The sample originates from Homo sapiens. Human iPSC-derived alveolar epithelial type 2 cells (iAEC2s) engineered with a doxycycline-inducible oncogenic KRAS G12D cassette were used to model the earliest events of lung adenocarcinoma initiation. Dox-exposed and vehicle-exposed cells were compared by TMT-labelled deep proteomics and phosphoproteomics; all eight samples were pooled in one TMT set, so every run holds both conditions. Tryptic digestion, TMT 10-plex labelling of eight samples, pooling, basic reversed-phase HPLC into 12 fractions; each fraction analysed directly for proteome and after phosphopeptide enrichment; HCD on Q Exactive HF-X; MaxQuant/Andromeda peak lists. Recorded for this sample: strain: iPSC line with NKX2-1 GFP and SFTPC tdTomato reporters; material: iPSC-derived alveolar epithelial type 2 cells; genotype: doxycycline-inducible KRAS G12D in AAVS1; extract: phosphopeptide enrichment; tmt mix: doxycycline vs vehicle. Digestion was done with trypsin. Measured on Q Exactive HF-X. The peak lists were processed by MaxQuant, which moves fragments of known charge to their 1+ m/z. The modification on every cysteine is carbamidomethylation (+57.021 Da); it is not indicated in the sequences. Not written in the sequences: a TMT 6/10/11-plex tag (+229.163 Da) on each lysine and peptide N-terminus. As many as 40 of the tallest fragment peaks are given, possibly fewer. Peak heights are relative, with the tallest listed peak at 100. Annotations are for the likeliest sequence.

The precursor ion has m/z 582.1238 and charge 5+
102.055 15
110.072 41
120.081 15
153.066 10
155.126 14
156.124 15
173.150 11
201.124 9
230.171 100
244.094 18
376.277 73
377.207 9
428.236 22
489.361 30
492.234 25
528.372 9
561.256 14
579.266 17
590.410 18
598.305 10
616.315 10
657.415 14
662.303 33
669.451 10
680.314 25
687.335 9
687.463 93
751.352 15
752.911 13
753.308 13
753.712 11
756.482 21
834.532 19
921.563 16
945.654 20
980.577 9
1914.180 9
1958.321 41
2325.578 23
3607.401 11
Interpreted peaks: y1 (376.277), y2 (489.361), y3 (590.410), y4 (687.463), y5 (834.532), y6 (921.563), b1 (377.207), b2 (492.234), b3 (579.266), b4 (680.314), b5 (751.352), y4-H2O (669.451), b2-CH4SO (428.236), b3-H2O (561.256), b4-CH4SO (616.315), b4-H2O (662.303), NE internal (244.094), AVK internal (528.372), EAVK internal (657.415), immonium E (102.055), immonium H (110.072), immonium F (120.081), cleaved tag (230.171)
Candidates:
- M[+15.9949]DSTANEVEAVKVHSFPTLK (0.99)
Calculated mass: 2905.5828 Da; Matched intensity: 72%; Backbone bonds with an ion: 11 of 19; Protein: Protein disulfide-isomerase (P4HB, P07237); Position in protein: 425-444; Neutral mass: 2905.583 Da; Stretches of unproven order: N6-H14